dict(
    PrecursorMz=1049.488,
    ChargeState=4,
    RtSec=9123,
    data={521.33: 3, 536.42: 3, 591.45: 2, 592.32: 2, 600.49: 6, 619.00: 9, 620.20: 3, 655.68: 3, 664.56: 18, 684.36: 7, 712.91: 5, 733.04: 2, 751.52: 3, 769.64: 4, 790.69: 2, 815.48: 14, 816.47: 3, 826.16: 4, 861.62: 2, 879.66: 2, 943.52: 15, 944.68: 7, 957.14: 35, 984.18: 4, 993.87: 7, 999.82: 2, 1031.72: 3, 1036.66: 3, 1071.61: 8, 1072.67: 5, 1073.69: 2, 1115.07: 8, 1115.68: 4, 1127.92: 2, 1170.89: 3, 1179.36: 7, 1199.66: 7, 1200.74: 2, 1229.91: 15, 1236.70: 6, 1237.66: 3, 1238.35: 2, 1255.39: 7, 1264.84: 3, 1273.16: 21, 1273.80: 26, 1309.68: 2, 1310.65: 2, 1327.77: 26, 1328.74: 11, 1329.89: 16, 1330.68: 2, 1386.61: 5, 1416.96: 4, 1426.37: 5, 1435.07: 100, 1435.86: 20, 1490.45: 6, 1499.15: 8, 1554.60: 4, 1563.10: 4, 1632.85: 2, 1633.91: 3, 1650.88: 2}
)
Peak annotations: 1236.70 -> y10; 619.00 -> y10++; 861.62 -> y15++; 1179.36 -> y20++; 1229.91 -> y21++ +T; 1329.89 -> y23++ +LS; 1435.07 -> y25++ +PL; 957.14 -> y25+++; 1499.15 -> y26++ +Q; 521.33 -> b3 +(tmt)-GSM(ox); 684.36 -> b4 +Y; 815.48 -> b5 +M; 943.52 -> b6 +Q; 1071.61 -> b7 +Q; 1199.66 -> b8 +Q; 1327.77 -> b9 +Q; 664.56 -> b9++; 1115.07 -> y19++ or b17++; 1273.16 -> y22++ or b20++; 816.47 -> b5 13C; 944.68 -> b6 13C; 1072.67 -> b7 13C; 1200.74 -> b8 13C; 1328.74 -> b9 13C
Top candidate: (tmt)-GSM(ox)YMQQQQPLLSTQDFNMAADIDPQNADVYHHR (secure)
Modified residues: a TMT 6/10/11-plex tag on the N-terminus and oxidation on M3
Molecular formula: C176[13C]4H273N50[15N]O59S3
Matched intensity: 67%
Taxon: Homo sapiens
Neutral mass: 4193.923 Da

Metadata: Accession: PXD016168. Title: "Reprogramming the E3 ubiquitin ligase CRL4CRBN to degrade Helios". The analysed material came from Homo sapiens. The sample: run type: fraction series; strain: Jurkat; material: cells; health: T-cell acute lymphoblastic leukemia cell line; time: 4 hours; tmt channels: vehicle (DMSO) x3, ALV1 1 µM, ALV2 1 µM; fraction: 18. The proteins were cleaved with trypsin. Mass spectrometer Orbitrap Fusion Lumos, fragmentation CID. Fragments were measured at unit resolution, so match them within 0.5 m/z.